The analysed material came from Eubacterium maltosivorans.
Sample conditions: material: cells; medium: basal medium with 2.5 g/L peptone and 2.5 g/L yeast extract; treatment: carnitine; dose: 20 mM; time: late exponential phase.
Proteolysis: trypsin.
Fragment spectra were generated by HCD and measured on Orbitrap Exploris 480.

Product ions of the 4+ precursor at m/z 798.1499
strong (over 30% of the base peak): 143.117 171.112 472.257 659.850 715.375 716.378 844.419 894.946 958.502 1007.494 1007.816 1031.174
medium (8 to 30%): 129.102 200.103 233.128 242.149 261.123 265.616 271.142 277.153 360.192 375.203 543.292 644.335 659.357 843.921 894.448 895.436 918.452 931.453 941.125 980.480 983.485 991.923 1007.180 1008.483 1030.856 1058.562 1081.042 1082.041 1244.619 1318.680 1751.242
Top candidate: VAAGAAEIDKCPYITDEAKAQLSEATAPPMK (prob. 90%)
Modified residues: none
Chemical formula: C138H225N35O47S2
Intensity explained: 51%
Bond coverage: 12 of 30
From protein: Acetyl-CoA synthase subunit gamma (CPZ25_018695, A0A4V1GMH0)
Organism: Eubacterium maltosivorans
Precursor neutral mass: 3188.570 Da
Order not shown by the fragments: V1-A2, G4-C11, P12-I14, D16-L22, P29-K31
Peak identities: {"375.203": "y3", "472.257": "y4", "543.292": "y5", "644.335": "y6", "715.375": "y7", "844.419": "y8", "931.453": "y9", "843.921": "y16(2+)", "894.448": "y17(2+)", "1081.042": "y20(2+)", "983.485": "y28(3+)", "171.112": "b2", "242.149": "b3", "129.102": "y1-H2O", "261.123": "y2-NH3", "143.117": "a2", "200.103": "internal AQ", "277.153": "internal YI", "894.946": "y17(2+) isotope"}